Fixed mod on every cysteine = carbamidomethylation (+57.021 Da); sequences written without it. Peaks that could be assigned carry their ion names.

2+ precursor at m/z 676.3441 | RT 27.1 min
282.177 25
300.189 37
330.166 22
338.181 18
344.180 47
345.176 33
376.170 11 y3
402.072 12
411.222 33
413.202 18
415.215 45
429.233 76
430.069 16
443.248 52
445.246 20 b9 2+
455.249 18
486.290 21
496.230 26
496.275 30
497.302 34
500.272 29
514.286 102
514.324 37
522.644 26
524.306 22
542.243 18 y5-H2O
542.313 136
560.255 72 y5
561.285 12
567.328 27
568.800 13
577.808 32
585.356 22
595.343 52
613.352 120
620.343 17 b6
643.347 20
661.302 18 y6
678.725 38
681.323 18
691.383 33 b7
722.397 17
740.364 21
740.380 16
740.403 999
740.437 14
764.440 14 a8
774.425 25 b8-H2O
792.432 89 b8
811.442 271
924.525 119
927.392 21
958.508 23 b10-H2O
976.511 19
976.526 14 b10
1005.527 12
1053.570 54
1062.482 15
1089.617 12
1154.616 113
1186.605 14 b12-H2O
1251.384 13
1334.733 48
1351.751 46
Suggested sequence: LNHVGVATPSIDE, good, 90%
Precursor error: -3.2 ppm; Share of listed intensity explained: 11%; Bonds covered: 5 of 12; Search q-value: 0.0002; Neutral mass: 1350.674 Da; Order taken from the database: L1-V6, I11-E13

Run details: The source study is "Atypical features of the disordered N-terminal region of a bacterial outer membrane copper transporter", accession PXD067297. Sampled organism(s): Caulobacter vibrioides NA1000. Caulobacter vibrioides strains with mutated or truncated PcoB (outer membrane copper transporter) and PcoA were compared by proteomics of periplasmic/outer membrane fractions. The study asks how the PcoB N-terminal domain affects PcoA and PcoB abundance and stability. Experimental condition: strain: NA1000; medium: PYE. The digesting enzyme was trypsin. For these measurements the instrument was timsTOF Pro.